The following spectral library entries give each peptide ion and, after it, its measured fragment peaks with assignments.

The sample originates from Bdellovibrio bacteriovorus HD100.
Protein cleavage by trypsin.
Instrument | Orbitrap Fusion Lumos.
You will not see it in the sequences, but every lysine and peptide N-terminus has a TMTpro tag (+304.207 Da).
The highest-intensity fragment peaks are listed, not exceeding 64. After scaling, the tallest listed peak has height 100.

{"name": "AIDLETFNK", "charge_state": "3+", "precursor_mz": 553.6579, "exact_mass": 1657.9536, "peak_list": [[120.081,28,"imm(F)"],[213.087,4],[221.128,13,"int(TF-CO)"],[226.811,4],[226.827,15],[230.169,4],[233.180,2],[243.134,2,"int(LE)"],[249.123,3,"int(TF)"],[262.118,2,"int(FN)"],[302.685,2],[305.214,15,"tag ion"],[314.150,3],[326.171,2],[348.258,4,"a1"],[357.066,2],[376.251,22,"b1"],[388.287,13],[450.317,1],[451.319,34,"y1"],[461.305,4],[461.340,2,"a2"],[465.267,2],[474.272,2],[489.335,16,"b2"],[524.802,3],[547.350,2,"y2-H2O"],[548.334,10,"y2-NH3"],[565.362,52,"y2"],[576.329,3],[603.368,2],[604.361,100,"b3"],[605.300,1],[689.452,4,"a4"],[695.404,3,"y3-NH3"],[712.429,15,"y3"],[717.445,37,"b4"],[796.455,1,"y4-NH3"],[813.476,6,"y4"],[818.494,3,"a5"],[846.487,23,"b5"],[903.523,1],[919.540,1,"a6"],[924.509,1,"y5-H2O"],[929.525,14,"b6-H2O"],[947.537,4,"b6"],[1155.903,1]]}
Probability correct: 0.99

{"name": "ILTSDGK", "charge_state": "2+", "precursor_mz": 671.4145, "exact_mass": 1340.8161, "peak_list": [[209.139,8],[226.819,40],[226.835,5],[230.170,29],[233.180,14],[305.214,44,"tag ion"],[323.225,9],[349.240,14],[351.726,7],[376.252,7],[387.244,9],[388.287,9],[390.303,35,"a1"],[397.240,6],[406.262,20],[418.264,5],[418.298,75,"b1"],[422.755,7],[451.320,29,"y1"],[489.337,16],[508.294,4],[508.341,73,"y2"],[518.324,5],[519.346,18],[531.381,32,"b2"],[532.247,5],[572.373,14],[580.361,11],[595.371,6],[603.377,7],[623.368,17,"y3"],[631.409,5],[632.430,41,"b3"],[636.372,12],[654.903,6],[662.409,32,"precursor-H2O 2+"],[702.441,8],[710.399,40,"y4"],[719.458,10,"b4"],[735.439,8],[742.382,16],[762.464,10],[767.404,7],[773.485,12],[793.469,10],[811.447,34,"y5"],[816.483,4,"b5-H2O"],[823.484,11],[834.489,43,"b5"],[891.504,10,"b6"],[909.515,9],[924.532,47,"y6"],[936.574,5],[1019.594,5],[1021.555,4],[1037.617,14],[1094.640,6],[1112.657,15],[1166.686,19],[1168.692,21],[1180.689,100],[1184.696,97],[1186.705,67],[1209.674,3]]}
Probability correct: 0.98

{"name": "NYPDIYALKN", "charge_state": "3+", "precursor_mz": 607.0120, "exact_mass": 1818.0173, "peak_list": [[136.075,37,"imm(Y)"],[207.112,3,"int(YA-CO)"],[213.086,11,"int(PD)"],[221.084,2],[225.042,3],[226.816,4],[230.170,2],[235.107,4,"int(YA)"],[239.094,4],[298.176,2],[299.061,2],[305.214,17,"tag ion"],[326.171,2,"int(PDI)"],[340.189,1],[376.150,1,"int(YPD)"],[387.284,1],[388.287,20],[389.189,2],[397.703,6],[405.314,2],[419.256,14,"b1"],[440.248,4],[451.318,2],[454.245,4],[461.303,12],[546.392,7,"int(LK)"],[548.334,6,"y2-NH3"],[554.324,6,"a2"],[565.361,31,"y2"],[574.388,4],[581.318,2],[582.319,36,"b2"],[589.434,2],[617.356,2],[617.429,9,"int(ALK)"],[645.424,1],[647.385,1],[661.422,2,"y3-NH3"],[678.445,14,"y3"],[722.413,1],[732.457,3,"y4-NH3"],[749.482,9,"y4"],[777.371,2,"b4-NH3"],[780.493,4,"int(YALK)"],[793.396,5],[794.398,100,"b4"],[879.486,5,"a5"],[895.518,1,"y5-NH3"],[906.480,2],[907.482,49,"b5"],[912.543,3,"y5"],[1042.553,1,"a6"],[1070.545,5,"b6"],[1141.581,4,"b7"]]}
Probability correct: 0.99

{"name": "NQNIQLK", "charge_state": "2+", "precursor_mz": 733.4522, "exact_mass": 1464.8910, "peak_list": [[213.965,2],[224.386,3],[226.819,39],[230.170,18],[232.177,5],[233.180,14],[305.214,21,"tag ion"],[322.241,3],[354.430,3],[356.193,3,"int(QNI)"],[388.288,9],[390.305,8],[418.298,14],[419.256,25,"b1"],[420.239,3],[451.319,58,"y1"],[451.358,3],[475.254,3],[519.317,6,"a2"],[547.310,18,"b2"],[564.349,3],[564.402,32,"y2"],[618.374,5],[633.297,3],[633.362,8,"a3"],[661.358,54,"b3"],[661.426,4],[662.354,4],[674.451,6,"y3-H2O"],[675.435,12,"y3-NH3"],[692.462,47,"y3"],[724.444,4,"precursor-H2O 2+"],[724.938,57,"precursor-NH3 2+"],[745.379,7],[746.446,18,"a4"],[774.442,45,"b4"],[800.876,3],[805.546,18,"y4"],[854.444,4],[874.503,8,"a5"],[875.494,4],[885.474,6,"b5-NH3"],[902.500,59,"b5"],[919.591,14,"y5"],[987.588,4,"a6"],[998.552,3,"b6-NH3"],[1015.585,38,"b6"],[1030.620,5,"y6-NH3"],[1033.602,3],[1047.646,14,"y6"],[1143.628,5],[1161.688,13],[1233.726,11],[1236.737,12],[1287.734,22],[1291.745,11],[1293.748,8],[1303.775,8],[1304.762,100],[1308.770,72],[1310.779,33]]}
Probability correct: 0.99